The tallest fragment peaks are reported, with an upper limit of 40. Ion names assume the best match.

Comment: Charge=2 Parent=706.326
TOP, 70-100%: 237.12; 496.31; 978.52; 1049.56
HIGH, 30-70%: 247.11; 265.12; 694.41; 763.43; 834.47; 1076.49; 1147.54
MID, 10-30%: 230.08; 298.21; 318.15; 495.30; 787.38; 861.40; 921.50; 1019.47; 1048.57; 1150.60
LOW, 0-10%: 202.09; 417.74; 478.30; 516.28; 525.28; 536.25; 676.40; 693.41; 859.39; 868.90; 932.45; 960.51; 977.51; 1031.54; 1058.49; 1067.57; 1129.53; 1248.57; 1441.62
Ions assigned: 298.21 is y2 +FK[Label:2H(4)]; 496.31 is y4 +PT; 694.41 is y6 +PT; 861.40 is y7 +S[Phospho]; 932.45 is y8 +A; 1019.47 is y9 +S; 1076.49 is y10 +G; 1147.54 is y11 +A; 1248.57 is y12 +T; 265.12 is b2 +YT; 478.30 is y4-18; 676.40 is y6-18; 763.43 is y7-98; 834.47 is y8-98; 417.74 is y8-98^2+; 921.50 is y9-98; 978.52 is y10-98; 1058.49 is y10-18; 1049.56 is y11-98; 1129.53 is y11-18; 525.28 is y11-98^2+; 1150.60 is y12-98; 247.11 is b2-18; 318.15 is b3-18; 237.12 is a2
Leading candidate: YTAGSAS[Phospho]PTPTFK[Label:2H(4)] (high, 99%)
Modifications: phosphorylation on S7 and a SILAC label on K13 | Chemical formula: C60H87[2H]4N14O23P | Taxon: Homo sapiens | Residues the ladder does not order: P8-T9, P10-T11, F12-K13

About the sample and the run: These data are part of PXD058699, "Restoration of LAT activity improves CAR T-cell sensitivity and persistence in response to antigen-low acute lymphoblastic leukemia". Taxon: Homo sapiens. Cleavage enzyme: trypsin. Note that the instrument was Q Exactive HF-X. Multiply charged fragments may be listed at their singly charged m/z, since the data were charge-deconvoluted.